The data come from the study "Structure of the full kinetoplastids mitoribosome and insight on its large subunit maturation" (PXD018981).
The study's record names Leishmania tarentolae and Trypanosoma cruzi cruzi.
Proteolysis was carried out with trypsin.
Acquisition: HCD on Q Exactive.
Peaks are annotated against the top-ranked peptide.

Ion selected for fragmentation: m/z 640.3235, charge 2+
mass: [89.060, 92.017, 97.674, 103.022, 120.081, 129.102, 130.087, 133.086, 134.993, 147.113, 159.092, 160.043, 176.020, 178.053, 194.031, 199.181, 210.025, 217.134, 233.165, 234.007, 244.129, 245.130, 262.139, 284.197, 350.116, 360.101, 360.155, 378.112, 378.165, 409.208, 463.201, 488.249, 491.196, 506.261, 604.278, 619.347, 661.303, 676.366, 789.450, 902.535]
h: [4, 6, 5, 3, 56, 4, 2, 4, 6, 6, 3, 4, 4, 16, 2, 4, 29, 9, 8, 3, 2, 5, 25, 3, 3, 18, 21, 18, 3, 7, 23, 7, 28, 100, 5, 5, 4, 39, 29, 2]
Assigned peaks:
- 120.08: imm(F)
- 129.10: y1-H2O
- 130.09: y1-NH3
- 147.11: y1
- 217.13: PF-CO internal
- 244.13: y2-H2O
- 245.13: PF internal
- 262.14: y2
- 284.20: ILG internal
- 350.12: a3
- 360.10: b3-H2O
- 360.16: PFD internal
- 378.11: b3
- 409.21: y3
- 463.20: a4
- 488.25: y4-H2O
- 491.20: b4
- 506.26: y4
- 604.28: b5
- 619.35: y5
- 661.30: b6
- 676.37: y6
- 789.45: y7
- 902.54: y8
Proposed peptides: {"C[+39.9949]SFILGIPFDK": 0.70}